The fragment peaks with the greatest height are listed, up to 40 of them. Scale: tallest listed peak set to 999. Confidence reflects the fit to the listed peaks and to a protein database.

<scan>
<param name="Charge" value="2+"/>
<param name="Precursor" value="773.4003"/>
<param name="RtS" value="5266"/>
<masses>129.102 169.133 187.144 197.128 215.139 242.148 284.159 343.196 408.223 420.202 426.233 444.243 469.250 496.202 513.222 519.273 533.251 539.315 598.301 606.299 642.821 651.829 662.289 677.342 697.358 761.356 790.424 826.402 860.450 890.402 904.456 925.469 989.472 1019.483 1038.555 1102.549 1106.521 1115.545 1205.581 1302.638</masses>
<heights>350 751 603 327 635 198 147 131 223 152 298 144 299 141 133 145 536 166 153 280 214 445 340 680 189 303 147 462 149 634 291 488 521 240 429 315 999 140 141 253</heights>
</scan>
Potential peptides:
* TIASALVEVEPGGM[Oxidation]R: 98%
Protein: Oxalate decarboxylase (BATR1942_14555, A0ABN3ZFJ5); Location: 256-270; Neutral mass: 1544.786 Da
What each peak is:
187.144 a2+
197.128 b2-H2O+
215.139 b2+
343.196 internal IASA
426.233 b5-H2O+
444.243 b5+
469.250 y5-CH4SO+
533.251 y5+
539.315 b6-H2O+
662.289 y6+
697.358 y7-CH4SO+
761.356 y7+
826.402 y8-CH4SO+
890.402 y8+
925.469 y9-CH4SO+
989.472 y9+
1038.555 y10-CH4SO+
1102.549 y10+
Likely co-fragmented peptide: ELPVSDNIASVNMR, charge 2, m/z 772.89; its peaks: y3+ 420.202, y5+ 606.299, y6+ 677.342, y7+ 790.424, y10+ 1106.521, y12+ 1302.638

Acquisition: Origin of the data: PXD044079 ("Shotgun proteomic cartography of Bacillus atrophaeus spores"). Taxon: Bacillus atrophaeus ATCC 9372. The sample: strain: ATCC 9372; material: spores; extract: SDS-PAGE single band, trypsin digest. The enzyme used for digestion was trypsin. The instrument in this experiment was Q Exactive HF.